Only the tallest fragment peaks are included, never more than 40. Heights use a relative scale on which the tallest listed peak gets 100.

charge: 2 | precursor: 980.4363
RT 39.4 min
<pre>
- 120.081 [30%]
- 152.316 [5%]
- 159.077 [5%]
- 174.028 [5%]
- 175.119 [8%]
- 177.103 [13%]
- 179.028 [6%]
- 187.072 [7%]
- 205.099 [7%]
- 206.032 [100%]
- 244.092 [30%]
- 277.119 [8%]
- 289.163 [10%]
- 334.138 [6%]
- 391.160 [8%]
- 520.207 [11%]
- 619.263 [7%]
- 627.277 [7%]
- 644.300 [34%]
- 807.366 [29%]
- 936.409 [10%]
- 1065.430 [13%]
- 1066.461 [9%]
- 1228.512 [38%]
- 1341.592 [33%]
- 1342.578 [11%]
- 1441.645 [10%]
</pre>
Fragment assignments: {"y1 +R": 175.119, "y2 +N": 289.163, "y5 +PEE": 644.300, "y6 +Y": 807.366, "y7 +E": 936.409, "y9 +YE": 1228.512, "y10 +I": 1341.592, "b2 +DA": 187.072, "b3 +G": 244.092, "b4 +F": 391.160, "b5 +E": 520.207, "y5-NH3": 627.277, "a2": 159.077, "internal-GF-CO": 177.103, "internal-GF": 205.099, "internal-FE": 277.119, "internal-GFE": 334.138, "Imm-F": 120.081}
Best candidate: DAGFEVIYEEYPEENR
Probability correct: 99%
Mods: none
Chemical formula: C87H122N20O32
Intensity explained: 64%
Bond coverage: 11 of 15
Protein: Phosphoglycerate dehydrogenase (PF1394, Q8U135)
Observed mass: 1958.858 Da
Order taken from the database: D1-A2, Y8-E9, P12-E14

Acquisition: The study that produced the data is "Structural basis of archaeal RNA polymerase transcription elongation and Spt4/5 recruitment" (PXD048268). The biological material was derived from Pyrococcus furiosus. Sample conditions: strain: HisOnly; material: His-tag affinity eluate from cell lysate; genotype: plasmid expressing 6xHis-tag only; treatment: pulldown bait: His-tag only (control); time: 12 hours growth; medium: half-strength SME with yeast extract, peptone, pyruvate; setting: 95 °C, anaerobic. Proteins were cut into peptides with trypsin. The experiment used Q Exactive HF as its mass spectrometer.